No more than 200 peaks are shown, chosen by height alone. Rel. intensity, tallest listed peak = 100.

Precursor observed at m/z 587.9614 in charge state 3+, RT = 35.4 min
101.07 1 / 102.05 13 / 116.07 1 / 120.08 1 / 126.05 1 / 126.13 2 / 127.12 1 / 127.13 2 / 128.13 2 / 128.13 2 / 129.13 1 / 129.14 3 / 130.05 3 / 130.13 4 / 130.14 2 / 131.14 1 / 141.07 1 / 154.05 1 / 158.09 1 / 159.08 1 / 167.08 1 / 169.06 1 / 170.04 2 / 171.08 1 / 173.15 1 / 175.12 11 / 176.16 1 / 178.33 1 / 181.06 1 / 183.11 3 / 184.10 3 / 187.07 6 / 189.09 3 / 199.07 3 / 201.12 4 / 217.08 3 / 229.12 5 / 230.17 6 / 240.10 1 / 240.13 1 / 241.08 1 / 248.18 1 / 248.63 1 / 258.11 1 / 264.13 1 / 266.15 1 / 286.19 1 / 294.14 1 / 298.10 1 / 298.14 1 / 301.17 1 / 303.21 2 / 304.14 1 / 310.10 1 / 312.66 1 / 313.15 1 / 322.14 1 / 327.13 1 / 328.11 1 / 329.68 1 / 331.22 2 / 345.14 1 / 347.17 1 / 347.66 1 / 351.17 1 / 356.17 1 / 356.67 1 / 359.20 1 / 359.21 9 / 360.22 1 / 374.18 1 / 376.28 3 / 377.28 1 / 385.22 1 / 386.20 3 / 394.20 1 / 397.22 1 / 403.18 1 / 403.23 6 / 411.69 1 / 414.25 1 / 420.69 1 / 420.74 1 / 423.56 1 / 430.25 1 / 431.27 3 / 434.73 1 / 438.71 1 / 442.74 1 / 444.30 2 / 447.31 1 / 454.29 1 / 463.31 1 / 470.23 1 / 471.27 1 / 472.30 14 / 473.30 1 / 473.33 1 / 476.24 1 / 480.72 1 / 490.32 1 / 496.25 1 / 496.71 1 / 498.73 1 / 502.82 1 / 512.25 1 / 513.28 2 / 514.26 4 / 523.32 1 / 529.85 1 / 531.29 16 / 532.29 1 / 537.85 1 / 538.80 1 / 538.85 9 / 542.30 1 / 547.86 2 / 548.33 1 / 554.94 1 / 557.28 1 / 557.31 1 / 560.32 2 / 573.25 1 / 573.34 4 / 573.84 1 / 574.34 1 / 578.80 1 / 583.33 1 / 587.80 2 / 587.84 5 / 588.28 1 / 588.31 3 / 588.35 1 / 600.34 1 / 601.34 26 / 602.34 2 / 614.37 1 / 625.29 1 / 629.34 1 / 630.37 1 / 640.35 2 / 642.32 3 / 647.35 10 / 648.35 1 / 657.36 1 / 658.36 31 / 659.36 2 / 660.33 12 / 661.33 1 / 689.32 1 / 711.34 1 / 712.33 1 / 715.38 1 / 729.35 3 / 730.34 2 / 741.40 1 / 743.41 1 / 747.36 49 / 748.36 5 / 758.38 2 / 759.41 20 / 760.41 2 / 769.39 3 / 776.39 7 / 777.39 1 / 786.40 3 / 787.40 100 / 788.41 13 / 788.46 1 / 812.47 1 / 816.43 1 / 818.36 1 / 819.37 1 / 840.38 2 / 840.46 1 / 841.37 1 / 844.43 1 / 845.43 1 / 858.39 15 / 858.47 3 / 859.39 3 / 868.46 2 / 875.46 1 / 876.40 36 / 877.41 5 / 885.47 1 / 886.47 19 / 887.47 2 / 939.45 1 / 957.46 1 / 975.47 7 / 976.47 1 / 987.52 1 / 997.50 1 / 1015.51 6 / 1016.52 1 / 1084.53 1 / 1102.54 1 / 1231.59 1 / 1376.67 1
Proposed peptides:
- [TMT6plex]-ELEGEVESEQK[Succinyl]R 0.90
Molecular formula: C70[13C]4H121N18[15N]O30
From protein: Myosin-2 (Myh2, G3UW82)
Organism: Mus musculus
Observed mass: 1760.862 Da
Assignments: 787.40 [b5] | 747.36 [y5] | 876.40 [y6] | 658.36 [b4] | 601.34 [b3] | 759.41 [a5] | 886.47 [b6] | 531.29 [y3] | 858.39 [y6-H2O] | 472.30 [b2] | 788.41 [b5 13C] | 102.05 [imm. E] | 660.33 [y4] | 175.12 [y1] | 359.21 [b1] | 975.47 [y7] | 230.17 [cleaved tag] | 187.07 [EG internal] | 403.23 [y2] | 1015.51 [b7] | 229.12 [EV internal] | 748.36 [y5 13C] | 877.41 [y6 13C] | 201.12 [EV-CO internal] | 130.13 [reporter ion] | 514.26 [y3-NH3] | 573.34 [a3] | 729.35 [y5-H2O] | 199.07 [ES-H2O internal] | 859.39 [y6-H2O 13C] | 858.47 [a6] | 217.08 [ES internal] | 386.20 [y2-NH3] | 642.32 [y4-H2O] | 189.09 [ES-CO internal] | 769.39 [b5-H2O] | 129.14 [reporter ion] | 130.14 [reporter ion] | 127.13 [reporter ion] | 659.36 [b4 13C] | 760.41 [a5 13C] | 128.13 [reporter ion] | 640.35 [b4-H2O] | 602.34 [b3 13C] | 887.47 [b6 13C] | 444.30 [a2] | 126.13 [reporter ion] | 730.34 [y5-NH3] | 331.22 [a1] | 128.13 [reporter ion] | 513.28 [y3-H2O] | 868.46 [b6-H2O] | 129.13 [reporter ion] | 127.12 [reporter ion] | 976.47 [y7 13C] | 374.18 [y5²⁺] | 957.46 [y7-H2O] | 1084.53 [b8-H2O] | 131.14 [reporter ion] | 661.33 [y4 13C] | 158.09 [y1-NH3] | 159.08 [EG-CO internal] | 345.14 [SEQ internal] | 573.25 [SEQK[Succinyl] internal] | 532.29 [y3 13C] | 473.30 [b2 13C] | 1102.54 [b8] | 630.37 [a4] | 987.52 [a7] | 1016.52 [b7 13C] | 454.29 [b2-H2O] | 240.10 [EQ-H2O internal] | 385.22 [y2-H2O] | 1231.59 [b9] | 997.50 [b7-H2O] | 101.07 [imm. Q] | 583.33 [b3-H2O] | 169.06 [EG-H2O internal] | 574.34 [a3 13C] | 258.11 [EQ internal] | 266.15 [y3²⁺] | 438.71 [y6²⁺] | 327.13 [SEQ-H2O internal] | 360.22 [b1 13C]

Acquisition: The biological source of the sample is Mus musculus. The enzyme used for digestion was trypsin. Instrument used: Orbitrap Fusion Lumos.